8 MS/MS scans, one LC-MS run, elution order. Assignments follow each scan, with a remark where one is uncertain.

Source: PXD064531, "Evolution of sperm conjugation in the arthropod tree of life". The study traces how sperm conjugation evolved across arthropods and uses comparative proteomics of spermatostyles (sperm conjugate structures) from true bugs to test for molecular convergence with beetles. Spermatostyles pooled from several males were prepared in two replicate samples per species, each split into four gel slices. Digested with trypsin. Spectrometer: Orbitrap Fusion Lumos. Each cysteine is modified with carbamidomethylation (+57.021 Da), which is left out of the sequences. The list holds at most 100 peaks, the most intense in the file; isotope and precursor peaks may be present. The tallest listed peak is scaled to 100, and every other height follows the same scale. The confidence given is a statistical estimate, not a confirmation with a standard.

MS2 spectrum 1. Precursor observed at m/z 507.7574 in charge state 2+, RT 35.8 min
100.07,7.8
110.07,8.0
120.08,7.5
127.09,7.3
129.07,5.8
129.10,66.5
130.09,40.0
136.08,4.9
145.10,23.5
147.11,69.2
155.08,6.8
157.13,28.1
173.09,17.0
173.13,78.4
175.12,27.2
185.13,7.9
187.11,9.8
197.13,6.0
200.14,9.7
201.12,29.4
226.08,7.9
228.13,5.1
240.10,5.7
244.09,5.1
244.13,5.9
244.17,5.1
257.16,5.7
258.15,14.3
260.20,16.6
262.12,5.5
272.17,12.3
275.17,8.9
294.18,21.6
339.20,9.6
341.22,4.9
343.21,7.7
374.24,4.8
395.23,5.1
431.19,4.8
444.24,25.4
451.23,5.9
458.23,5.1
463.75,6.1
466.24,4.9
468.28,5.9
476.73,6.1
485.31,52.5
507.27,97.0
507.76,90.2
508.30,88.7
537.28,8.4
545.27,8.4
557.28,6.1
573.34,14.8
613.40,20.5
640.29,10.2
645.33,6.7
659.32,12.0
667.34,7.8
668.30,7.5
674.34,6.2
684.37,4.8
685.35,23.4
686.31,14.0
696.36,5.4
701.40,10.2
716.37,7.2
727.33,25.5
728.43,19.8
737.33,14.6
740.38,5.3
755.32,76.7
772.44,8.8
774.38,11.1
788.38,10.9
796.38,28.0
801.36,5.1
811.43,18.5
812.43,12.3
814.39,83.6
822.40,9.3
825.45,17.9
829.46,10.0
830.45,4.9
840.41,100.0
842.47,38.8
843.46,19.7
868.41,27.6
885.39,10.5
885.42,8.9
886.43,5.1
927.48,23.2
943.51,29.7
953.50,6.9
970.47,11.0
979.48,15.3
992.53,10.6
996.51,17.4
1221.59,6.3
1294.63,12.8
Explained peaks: none
Call: not identified

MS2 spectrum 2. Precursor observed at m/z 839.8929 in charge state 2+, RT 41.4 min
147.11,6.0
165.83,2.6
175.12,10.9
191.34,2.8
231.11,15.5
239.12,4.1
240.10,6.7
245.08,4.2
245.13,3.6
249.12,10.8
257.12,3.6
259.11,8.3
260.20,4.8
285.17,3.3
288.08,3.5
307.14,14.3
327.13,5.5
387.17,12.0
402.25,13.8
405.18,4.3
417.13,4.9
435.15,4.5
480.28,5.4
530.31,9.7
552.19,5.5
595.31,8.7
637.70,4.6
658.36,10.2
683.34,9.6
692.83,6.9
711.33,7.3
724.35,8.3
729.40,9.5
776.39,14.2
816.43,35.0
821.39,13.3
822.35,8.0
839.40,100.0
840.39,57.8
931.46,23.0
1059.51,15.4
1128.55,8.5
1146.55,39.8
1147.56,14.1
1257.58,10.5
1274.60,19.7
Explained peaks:
| m/z | ion |
|---|---|
| 1146.55 | y11 |
| 816.43 | y8 |
| 931.46 | y9 |
| 1274.60 | y12 |
| 1059.51 | y10 |
| 1147.56 | y11 13C |
| 402.25 | y4 |
| 387.17 | b3-H2O |
| 175.12 | y1 |
| 249.12 | a2 |
| 1257.58 | y12-NH3 |
| 658.36 | y6 |
| 530.31 | y5 |
| 729.40 | y7 |
| 259.11 | b2-H2O |
| 692.83 | y13-H2O 2+ |
| 405.18 | b3 |
| 257.12 | int QQ |
Call: EFQQSQDSAQQGGLR
P(correct): 0.99
Calculated monoisotopic mass: 1677.7707 Da
Intensity explained: 43%
Backbone bonds with an ion: 10 of 14
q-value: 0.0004

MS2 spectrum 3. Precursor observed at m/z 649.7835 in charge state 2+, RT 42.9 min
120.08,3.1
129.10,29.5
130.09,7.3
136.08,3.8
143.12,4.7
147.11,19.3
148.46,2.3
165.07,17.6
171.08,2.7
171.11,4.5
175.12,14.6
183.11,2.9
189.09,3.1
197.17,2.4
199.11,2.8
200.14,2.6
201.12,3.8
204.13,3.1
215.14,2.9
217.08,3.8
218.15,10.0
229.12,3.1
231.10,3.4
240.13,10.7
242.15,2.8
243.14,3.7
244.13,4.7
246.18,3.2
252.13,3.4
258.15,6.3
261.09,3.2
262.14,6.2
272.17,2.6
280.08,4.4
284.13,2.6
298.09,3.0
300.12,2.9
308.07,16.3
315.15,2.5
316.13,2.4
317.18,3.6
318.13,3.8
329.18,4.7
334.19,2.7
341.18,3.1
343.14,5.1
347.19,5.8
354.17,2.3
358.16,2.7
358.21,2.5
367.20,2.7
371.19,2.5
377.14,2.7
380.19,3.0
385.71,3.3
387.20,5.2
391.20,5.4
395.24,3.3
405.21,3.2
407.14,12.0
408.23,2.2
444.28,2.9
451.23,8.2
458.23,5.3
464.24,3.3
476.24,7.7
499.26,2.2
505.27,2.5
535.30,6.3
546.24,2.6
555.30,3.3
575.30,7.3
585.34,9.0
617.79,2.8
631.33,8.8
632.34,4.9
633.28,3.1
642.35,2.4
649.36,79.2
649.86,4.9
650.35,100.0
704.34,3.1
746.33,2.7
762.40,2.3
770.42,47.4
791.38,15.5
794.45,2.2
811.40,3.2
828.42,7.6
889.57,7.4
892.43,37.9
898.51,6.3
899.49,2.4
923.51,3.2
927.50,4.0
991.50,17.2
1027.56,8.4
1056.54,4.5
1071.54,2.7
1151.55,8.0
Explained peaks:
| m/z | ion |
|---|---|
| 892.43 | y8 |
| 129.10 | y1-H2O |
| 147.11 | y1 |
| 991.50 | y9 |
| 308.07 | b2 |
| 791.38 | y7 |
| 407.14 | b3 |
| 218.15 | y2 |
| 476.24 | y4 |
| 575.30 | y5 |
| 130.09 | y1-NH3 |
| 347.19 | y3 |
| 458.23 | y4-H2O |
| 343.14 | b3-CH4SO |
| 329.18 | y3-H2O |
| 280.08 | a2 |
| 201.12 | y2-NH3 |
| 318.13 | int TSE |
| 704.34 | y6 |
| 300.12 | int TSE-H2O |
| 617.79 | precursor-CH4SO 2+ |
| 358.16 | int EVE |
| 200.14 | y2-H2O |
Call: M(+15.99)CVTSEVEEAK
P(correct): 0.75
Could also be: another sequence or form [0.25]

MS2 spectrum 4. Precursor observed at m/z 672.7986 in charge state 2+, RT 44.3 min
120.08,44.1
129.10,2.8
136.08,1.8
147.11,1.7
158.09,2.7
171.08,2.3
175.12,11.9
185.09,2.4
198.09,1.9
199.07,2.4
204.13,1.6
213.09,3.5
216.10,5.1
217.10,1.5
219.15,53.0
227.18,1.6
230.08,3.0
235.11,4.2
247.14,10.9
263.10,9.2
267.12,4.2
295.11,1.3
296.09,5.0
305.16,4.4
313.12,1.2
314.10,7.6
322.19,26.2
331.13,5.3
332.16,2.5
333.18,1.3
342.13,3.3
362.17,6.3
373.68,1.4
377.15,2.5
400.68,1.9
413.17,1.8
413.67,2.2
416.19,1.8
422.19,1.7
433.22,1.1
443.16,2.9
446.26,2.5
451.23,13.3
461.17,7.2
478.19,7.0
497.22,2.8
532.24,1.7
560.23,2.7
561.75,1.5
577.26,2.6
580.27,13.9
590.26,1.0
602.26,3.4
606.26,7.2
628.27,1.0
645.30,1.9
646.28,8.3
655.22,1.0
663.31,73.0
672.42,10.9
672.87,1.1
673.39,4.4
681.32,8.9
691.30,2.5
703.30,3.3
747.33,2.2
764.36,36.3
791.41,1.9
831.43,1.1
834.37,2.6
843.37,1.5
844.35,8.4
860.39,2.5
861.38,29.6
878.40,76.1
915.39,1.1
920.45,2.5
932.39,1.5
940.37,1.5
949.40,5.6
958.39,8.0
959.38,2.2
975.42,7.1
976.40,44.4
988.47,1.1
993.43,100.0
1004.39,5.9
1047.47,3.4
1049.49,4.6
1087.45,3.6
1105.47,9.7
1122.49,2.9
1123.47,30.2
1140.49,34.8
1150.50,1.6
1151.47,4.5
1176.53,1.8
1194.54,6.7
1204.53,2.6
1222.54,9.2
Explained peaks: none
Call: unassigned

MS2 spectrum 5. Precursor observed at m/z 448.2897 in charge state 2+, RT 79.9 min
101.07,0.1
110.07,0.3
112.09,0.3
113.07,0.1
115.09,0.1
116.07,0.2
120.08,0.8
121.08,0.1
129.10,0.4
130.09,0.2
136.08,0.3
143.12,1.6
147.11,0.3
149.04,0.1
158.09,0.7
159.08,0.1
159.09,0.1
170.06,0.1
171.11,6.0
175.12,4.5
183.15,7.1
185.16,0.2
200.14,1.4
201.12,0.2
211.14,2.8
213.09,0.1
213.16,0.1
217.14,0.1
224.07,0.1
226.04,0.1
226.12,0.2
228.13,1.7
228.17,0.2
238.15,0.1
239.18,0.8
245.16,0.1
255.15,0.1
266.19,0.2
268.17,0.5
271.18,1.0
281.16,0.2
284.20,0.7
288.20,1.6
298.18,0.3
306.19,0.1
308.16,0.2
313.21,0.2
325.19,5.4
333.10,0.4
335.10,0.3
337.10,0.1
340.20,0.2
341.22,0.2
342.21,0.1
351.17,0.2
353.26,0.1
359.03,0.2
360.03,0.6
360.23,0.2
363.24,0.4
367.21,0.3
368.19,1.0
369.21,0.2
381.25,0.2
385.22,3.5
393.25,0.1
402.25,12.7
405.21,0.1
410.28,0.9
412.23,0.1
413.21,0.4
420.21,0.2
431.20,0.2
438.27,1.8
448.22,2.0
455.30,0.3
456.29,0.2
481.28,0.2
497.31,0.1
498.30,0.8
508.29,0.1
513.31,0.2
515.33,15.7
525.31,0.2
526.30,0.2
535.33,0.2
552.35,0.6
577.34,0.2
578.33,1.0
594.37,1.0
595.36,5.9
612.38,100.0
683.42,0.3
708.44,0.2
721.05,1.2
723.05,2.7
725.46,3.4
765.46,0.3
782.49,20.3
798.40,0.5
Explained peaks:
| m/z | ion |
|---|---|
| 612.38 | y5 |
| 782.49 | y7 |
| 515.33 | y4 |
| 402.25 | y3 |
| 183.15 | int LP-CO |
| 171.11 | b2 |
| 595.36 | y5-NH3 |
| 325.19 | int PIN |
| 175.12 | y1 |
| 385.22 | y3-NH3 |
| 725.46 | y6 |
| 211.14 | int LP |
| 438.27 | int LPIN |
| 228.13 | int IN |
| 288.20 | y2 |
| 143.12 | a2 |
| 200.14 | int IN-CO |
| 271.18 | y2-NH3 |
| 498.30 | y4-NH3 |
| 158.09 | y1-NH3 |
| 284.20 | b3 |
| 268.17 | int GLP |
| 363.24 | y6 2+ |
| 765.46 | y7-NH3 |
| 112.09 | immonium R-NH3 |
| 298.18 | y5-NH3 2+ |
| 266.19 | b3-H2O |
| 341.22 | int INL |
| 381.25 | b4 |
| 708.44 | y6-NH3 |
| 353.26 | a4 |
Call: LGLPINLR
P(correct): 0.99
Calculated monoisotopic mass: 894.5651 Da
Intensity explained: 90%
Backbone bonds with an ion: 7 of 7
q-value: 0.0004

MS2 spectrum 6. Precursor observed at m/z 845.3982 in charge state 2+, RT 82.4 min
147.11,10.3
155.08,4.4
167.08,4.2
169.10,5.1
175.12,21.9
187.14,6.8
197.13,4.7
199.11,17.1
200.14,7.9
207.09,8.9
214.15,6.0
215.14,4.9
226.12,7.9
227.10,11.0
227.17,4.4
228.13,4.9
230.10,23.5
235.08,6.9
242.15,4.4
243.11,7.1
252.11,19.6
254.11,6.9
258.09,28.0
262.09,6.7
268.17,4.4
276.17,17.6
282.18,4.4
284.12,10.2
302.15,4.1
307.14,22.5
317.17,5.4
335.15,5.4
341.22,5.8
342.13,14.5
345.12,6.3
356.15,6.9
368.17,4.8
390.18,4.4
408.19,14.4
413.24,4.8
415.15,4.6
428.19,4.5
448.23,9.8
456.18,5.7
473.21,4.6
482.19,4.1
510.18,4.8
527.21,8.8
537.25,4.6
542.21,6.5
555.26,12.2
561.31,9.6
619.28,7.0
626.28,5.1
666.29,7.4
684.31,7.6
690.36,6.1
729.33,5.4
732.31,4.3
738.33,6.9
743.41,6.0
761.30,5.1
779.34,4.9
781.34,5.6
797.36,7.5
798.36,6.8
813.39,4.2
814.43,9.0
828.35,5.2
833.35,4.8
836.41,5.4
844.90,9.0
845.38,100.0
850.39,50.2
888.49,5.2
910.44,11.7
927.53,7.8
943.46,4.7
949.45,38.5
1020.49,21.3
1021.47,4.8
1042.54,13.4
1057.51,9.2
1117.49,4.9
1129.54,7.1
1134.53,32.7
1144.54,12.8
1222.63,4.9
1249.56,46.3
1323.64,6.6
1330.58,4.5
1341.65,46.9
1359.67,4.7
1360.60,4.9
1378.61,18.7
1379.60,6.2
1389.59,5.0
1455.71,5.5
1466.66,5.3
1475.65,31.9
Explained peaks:
| m/z | ion |
|---|---|
| 850.39 | y6 |
| 1249.56 | y10 |
| 949.45 | y7 |
| 1134.53 | y9 |
| 1475.65 | y12 |
| 175.12 | y1 |
| 1020.49 | y8 |
| 1378.61 | y11 |
| 342.13 | int PED |
| 448.23 | y3 |
| 561.31 | y4 |
| 527.21 | int PEDNA |
| 738.33 | y12 2+ |
| 187.14 | a2 |
| 1379.60 | y11 13C |
| 690.36 | y5 |
| 729.33 | y12-H2O 2+ |
| 335.15 | y2 |
| 626.28 | int PEDNAV |
| 215.14 | b2 |
| 1360.60 | y11-H2O |
| 833.35 | y6-NH3 |
| 197.13 | b2-H2O |
Call: ITPEDNAVCELICR
P(correct): 0.99
Calculated monoisotopic mass: 1688.7862 Da
Intensity explained: 34%
Backbone bonds with an ion: 12 of 13
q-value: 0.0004

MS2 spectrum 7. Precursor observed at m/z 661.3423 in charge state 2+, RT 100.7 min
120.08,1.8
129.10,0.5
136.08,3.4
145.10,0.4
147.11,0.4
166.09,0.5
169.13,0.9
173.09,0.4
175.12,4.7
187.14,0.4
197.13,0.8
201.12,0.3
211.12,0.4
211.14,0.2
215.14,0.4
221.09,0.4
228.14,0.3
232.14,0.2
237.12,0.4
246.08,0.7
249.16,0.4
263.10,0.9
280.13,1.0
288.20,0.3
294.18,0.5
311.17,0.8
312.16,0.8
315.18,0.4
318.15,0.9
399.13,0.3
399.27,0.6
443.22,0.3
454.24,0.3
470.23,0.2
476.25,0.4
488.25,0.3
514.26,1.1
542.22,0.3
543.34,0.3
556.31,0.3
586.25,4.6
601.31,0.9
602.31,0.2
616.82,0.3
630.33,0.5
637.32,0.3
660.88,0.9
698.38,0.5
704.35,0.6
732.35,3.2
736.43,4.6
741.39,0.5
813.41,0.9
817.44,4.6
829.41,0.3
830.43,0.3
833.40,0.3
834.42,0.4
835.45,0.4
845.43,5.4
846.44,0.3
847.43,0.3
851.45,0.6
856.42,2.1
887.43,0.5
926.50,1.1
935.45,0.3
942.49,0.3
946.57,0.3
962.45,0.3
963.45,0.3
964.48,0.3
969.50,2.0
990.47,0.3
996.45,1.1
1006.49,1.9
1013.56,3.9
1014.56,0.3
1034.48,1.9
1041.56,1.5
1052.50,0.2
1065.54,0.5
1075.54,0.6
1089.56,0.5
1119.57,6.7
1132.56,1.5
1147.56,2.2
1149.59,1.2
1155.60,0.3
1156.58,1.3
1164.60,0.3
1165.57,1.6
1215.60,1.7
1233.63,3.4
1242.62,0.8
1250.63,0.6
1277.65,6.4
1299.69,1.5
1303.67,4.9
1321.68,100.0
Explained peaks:
| m/z | ion |
|---|---|
| 1321.68 | precursor |
| 1119.57 | a10 |
| 175.12 | y1 |
| 736.43 | y6 |
| 586.25 | b5 |
| 136.08 | immonium Y |
| 1147.56 | b10 |
| 856.42 | y7-NH3 |
| 969.50 | y8-NH3 |
| 1034.48 | b9 |
| 1006.49 | a9 |
| 1132.56 | y9-NH3 |
| 1149.59 | y9 |
| 318.15 | b3-H2O |
| 1250.63 | y10 |
| 173.09 | b2 |
| 145.10 | a2 |
| 288.20 | y2 |
| 616.82 | y10-H2O 2+ |
Call: ATYLDYLTALR and a sodium ion in place of a proton (+21.982 Da), position not fixed by the fragments
P(correct): 0.40
Could also be: another sequence or form [0.60]

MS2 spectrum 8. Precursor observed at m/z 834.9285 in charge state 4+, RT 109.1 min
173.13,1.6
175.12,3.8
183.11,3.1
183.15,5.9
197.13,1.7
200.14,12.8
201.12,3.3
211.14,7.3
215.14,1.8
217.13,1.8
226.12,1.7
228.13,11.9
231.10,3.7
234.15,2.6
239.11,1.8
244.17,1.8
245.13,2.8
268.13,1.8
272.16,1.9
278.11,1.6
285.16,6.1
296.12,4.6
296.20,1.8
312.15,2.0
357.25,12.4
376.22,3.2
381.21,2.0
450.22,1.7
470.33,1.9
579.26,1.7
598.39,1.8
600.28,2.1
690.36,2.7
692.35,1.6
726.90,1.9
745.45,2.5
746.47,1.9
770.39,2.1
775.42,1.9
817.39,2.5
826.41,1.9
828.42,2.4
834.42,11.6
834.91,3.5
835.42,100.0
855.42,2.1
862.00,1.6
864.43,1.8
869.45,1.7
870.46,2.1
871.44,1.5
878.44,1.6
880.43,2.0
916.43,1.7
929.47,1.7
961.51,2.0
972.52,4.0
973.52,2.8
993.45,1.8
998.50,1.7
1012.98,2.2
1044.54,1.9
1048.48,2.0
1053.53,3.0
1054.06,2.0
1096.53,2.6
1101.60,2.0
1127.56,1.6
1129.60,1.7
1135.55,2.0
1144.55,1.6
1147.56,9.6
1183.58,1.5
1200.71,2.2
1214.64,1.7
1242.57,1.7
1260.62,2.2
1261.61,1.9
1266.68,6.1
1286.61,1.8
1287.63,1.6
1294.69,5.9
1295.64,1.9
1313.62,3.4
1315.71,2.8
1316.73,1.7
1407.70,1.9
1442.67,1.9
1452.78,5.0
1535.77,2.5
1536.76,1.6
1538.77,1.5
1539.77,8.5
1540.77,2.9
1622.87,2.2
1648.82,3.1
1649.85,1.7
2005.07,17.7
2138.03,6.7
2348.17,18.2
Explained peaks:
| m/z | ion |
|---|---|
| 1539.77 | y15 |
| 296.12 | b3-H2O |
| 1540.77 | y15 13C |
| 234.15 | y2 |
| 770.39 | y15 2+ |
| 880.43 | y17-H2O 2+ |
| 1286.61 | y12 |
| 1214.64 | b11-H2O |
| 579.26 | y5 |
| 450.22 | y4 |
| 916.43 | y8 |
| 1144.55 | y10 |
| 692.35 | y6 |
Call: ESPLVTELSLYDIVHTPGVAADLSHIETN(+0.98)SK
P(correct): 0.85
Could also be: another sequence or form [0.15]
Calculated monoisotopic mass: 3335.6773 Da
Intensity explained: 8%
Backbone bonds with an ion: 8 of 30
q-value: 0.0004